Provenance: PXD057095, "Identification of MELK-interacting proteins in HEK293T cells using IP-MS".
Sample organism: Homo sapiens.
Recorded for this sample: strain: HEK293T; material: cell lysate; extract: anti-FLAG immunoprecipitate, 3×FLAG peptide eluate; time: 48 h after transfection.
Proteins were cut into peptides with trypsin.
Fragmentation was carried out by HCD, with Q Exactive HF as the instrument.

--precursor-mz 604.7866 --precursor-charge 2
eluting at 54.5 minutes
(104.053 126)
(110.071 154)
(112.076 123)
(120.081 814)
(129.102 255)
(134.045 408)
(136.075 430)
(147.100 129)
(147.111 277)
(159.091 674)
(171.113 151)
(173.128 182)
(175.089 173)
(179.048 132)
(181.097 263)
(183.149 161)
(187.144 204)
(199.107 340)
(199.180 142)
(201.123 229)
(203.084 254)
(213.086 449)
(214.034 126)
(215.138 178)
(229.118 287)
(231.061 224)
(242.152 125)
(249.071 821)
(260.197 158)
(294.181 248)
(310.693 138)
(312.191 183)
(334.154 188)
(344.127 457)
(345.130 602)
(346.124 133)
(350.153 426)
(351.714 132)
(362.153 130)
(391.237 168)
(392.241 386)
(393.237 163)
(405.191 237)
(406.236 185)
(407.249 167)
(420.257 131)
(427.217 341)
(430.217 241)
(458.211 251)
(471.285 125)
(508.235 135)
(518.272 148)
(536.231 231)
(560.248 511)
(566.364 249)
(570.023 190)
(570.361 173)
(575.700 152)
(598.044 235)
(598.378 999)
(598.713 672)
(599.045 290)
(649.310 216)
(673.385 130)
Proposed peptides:
- MAFWLPTIDD, confident, 99%
Modified residues: none; Share of listed intensity explained: 36%; Taxon: Homo sapiens; Precursor neutral mass: 1207.559 Da; Termini: one end was not made by the enzyme
Interpreted peaks: 249.071: y2; 120.081: F immonium; 159.091: W immonium; 560.248: y5; 350.153: b3; 134.045: y1; 427.217: internal-PTID; 203.084: b2; 294.181: internal-LPT-H2O; 405.191: internal-AFW; 536.231: b4; 231.061: y2-H2O; 649.310: b5; 312.191: internal-LPT; 175.089: a2; 518.272: internal-AFWL; 508.235: a4; 362.153: y3; 104.053: M immonium